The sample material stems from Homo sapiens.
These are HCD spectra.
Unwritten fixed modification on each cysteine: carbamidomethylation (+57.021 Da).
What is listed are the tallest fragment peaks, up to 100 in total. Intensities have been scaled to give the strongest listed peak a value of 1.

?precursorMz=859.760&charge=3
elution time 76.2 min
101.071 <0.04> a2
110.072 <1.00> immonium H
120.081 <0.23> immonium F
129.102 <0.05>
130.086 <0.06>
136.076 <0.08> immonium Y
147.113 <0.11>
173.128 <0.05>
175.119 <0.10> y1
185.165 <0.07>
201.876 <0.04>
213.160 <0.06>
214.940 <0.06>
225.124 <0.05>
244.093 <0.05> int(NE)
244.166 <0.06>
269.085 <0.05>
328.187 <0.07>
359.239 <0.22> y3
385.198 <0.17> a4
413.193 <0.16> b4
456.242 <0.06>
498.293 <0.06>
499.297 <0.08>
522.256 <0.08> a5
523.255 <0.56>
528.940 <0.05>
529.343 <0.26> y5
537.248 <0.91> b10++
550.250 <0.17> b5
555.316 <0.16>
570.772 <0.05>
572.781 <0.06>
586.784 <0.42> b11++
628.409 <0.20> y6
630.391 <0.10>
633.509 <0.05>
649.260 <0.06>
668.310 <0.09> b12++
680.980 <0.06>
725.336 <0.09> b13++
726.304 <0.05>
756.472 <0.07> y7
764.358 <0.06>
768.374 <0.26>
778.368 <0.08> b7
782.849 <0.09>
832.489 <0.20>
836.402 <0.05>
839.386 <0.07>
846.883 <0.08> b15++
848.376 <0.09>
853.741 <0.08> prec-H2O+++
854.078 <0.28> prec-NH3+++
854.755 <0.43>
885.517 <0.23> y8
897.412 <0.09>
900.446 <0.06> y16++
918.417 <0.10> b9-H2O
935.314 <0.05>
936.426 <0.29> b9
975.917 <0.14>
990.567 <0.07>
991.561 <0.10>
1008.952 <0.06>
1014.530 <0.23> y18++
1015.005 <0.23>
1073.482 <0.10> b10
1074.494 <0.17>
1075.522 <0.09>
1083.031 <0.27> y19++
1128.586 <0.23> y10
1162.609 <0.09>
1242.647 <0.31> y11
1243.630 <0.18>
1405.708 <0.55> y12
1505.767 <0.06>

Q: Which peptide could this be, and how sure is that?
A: AGFHHIDSAHVYNNEEQVGLAIR, 99%